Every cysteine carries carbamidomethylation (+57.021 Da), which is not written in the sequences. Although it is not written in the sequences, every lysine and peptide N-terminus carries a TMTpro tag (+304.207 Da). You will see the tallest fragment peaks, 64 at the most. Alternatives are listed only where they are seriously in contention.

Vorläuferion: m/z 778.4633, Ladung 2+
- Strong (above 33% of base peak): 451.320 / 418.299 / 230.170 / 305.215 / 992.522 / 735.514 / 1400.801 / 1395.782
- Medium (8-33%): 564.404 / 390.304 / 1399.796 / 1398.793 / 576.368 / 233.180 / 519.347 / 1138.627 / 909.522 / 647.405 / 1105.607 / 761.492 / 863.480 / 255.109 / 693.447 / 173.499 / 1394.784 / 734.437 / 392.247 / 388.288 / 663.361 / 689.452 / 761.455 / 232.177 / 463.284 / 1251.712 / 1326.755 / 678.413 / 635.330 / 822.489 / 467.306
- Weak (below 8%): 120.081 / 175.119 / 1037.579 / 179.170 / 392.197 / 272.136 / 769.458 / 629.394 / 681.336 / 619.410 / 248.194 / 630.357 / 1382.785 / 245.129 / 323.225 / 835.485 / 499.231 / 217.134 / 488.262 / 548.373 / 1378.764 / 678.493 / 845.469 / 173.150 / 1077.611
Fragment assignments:
451.320: y1
564.404: y2
693.447: y3
822.489: y4
909.522: y5
1037.579: y6
1138.627: y7
418.299: b1
519.347: b2
647.405: b3
734.437: b4
863.480: b5
992.522: b6
1105.607: b7
629.394: b3-H2O
845.469: b5-H2O
390.304: a1
619.410: a3
835.485: a5
1077.611: a7
769.458: precursor-H2O++
305.215: intact tag
Match: LTQSEEIK
ID confidence: 99%
Other contenders: none close
Calculated monoisotopic mass: 1554.9114 Da
Error: +0.4 ppm
Share of listed intensity explained: 49%
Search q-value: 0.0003
Source protein: STE20-like serine/threonine-protein kinase (Slk, O08815)
Observed mass: 1554.912 Da

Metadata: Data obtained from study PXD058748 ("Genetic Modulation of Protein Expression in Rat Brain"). The sample was sourced from Rattus norvegicus. Sample conditions: material: whole brain. Cleavage enzyme: trypsin. Fragmentation was carried out by HCD, with Orbitrap Fusion as the instrument.